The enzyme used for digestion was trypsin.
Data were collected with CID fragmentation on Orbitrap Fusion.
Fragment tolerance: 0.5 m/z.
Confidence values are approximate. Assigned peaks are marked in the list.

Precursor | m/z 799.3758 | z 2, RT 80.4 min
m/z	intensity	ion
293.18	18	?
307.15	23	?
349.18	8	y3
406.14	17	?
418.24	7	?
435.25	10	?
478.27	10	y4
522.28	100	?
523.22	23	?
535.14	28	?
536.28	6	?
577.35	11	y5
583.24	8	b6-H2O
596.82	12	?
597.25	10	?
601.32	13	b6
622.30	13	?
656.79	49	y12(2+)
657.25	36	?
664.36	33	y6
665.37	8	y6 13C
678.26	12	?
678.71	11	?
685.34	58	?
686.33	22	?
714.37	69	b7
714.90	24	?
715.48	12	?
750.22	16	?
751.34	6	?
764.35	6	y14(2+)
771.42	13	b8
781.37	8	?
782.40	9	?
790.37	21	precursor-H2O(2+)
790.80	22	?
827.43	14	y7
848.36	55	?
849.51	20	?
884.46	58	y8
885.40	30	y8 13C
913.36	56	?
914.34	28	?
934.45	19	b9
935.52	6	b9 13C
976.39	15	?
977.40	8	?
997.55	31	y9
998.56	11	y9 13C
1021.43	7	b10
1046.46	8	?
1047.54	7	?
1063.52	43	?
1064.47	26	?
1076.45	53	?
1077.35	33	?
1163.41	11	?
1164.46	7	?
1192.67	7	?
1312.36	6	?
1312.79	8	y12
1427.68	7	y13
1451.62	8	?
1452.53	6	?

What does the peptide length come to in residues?
15 residues in total.

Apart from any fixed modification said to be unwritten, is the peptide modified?
Negative.

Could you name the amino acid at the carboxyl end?
Arginine, written R.

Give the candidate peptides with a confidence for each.
AVDPSMLGYSVESSR
Conf.: 0.99